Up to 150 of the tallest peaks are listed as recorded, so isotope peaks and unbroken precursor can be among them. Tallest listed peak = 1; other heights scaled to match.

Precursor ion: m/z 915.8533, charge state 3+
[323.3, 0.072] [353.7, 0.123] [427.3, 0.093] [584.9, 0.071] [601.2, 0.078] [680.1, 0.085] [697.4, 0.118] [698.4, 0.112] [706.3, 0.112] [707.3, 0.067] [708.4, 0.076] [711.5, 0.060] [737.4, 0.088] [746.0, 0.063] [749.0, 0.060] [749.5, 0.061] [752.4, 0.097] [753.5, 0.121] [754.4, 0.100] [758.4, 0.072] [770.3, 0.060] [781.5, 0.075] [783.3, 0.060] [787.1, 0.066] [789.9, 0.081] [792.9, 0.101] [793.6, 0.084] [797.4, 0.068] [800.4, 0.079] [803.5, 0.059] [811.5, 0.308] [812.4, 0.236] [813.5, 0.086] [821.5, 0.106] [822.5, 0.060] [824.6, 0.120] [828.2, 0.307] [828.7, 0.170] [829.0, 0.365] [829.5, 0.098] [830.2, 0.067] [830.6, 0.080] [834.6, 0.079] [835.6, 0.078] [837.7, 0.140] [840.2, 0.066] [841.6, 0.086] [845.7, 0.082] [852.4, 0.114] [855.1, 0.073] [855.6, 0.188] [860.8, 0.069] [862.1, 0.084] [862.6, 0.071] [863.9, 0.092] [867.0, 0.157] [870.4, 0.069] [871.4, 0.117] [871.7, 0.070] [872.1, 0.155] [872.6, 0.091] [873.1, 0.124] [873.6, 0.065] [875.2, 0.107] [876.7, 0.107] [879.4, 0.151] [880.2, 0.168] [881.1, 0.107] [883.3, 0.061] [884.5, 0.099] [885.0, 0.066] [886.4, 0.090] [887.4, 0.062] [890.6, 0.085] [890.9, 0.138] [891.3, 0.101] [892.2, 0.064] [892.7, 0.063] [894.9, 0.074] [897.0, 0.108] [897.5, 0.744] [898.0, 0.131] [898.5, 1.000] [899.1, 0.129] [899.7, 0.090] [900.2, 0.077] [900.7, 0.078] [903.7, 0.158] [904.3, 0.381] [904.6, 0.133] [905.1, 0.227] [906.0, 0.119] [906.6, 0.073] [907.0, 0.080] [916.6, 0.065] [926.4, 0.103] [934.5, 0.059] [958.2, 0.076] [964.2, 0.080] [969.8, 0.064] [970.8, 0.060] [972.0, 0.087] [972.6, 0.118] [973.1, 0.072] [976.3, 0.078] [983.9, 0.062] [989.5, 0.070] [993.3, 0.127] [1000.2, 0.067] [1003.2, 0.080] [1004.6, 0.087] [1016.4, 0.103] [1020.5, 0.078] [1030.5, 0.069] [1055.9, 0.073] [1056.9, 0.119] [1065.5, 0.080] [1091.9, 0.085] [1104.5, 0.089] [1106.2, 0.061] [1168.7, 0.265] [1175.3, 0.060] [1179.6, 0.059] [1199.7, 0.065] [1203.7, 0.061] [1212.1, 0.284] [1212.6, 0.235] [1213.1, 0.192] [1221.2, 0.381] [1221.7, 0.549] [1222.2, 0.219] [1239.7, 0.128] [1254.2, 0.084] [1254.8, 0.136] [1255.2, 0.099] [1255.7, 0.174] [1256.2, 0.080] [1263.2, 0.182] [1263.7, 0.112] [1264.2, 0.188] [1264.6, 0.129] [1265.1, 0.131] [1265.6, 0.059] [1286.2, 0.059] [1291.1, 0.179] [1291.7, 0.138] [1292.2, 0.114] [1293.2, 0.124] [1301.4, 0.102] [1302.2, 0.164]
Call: EQIK[iTRAQ8plex]SLNNQFASFIDK[iTRAQ8plex]VR
Assignment confidence: near certain
PTMs: an iTRAQ 8-plex tag on K4 and an iTRAQ 8-plex tag on K16
Elemental formula: C109[13C]14H201N33[15N]2O35
Precursor mass error: -2.0 ppm
Intensity explained: 14%
Bonds covered: 9 of 17
Protein: Keratin, type II cytoskeletal 1 (KRT1, P04264)
Position in protein: 182-199
Organism: Homo sapiens
Observed mass: 2744.538 Da
Explained peaks:
| m/z | ion |
|---|---|
| 897.5 | b13-H2O(2+) |
| 1221.7 | y8-H2O |
| 1168.7 | y7 |
| 872.1 | y12(2+) |
| 1239.7 | y8 |
| 706.3 | y3 |
| 821.5 | y4 |
| 972.0 | y14(2+) |
| 890.6 | b5 |
| 906.6 | b13(2+) |
| 707.3 | y3+i |
| 822.5 | y4+i |
| 934.5 | y5 |
| 1286.2 | b17(2+) |

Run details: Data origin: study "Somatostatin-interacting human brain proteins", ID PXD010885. organism=Homo sapiens. Recorded for this sample: material: brain frontal lobe extract; clinical group: non-dementia postmortem; extract: streptavidin affinity capture eluate with biotinylated somatostatin peptide baits; mixed baits: SST28, SST14, SST14Δ7–10 control. enzyme=trypsin. The peptide ions were fragmented by CID; the mass spectrometer was Orbitrap Fusion ETD. MS2 resolution: low (0.5 m/z tolerance).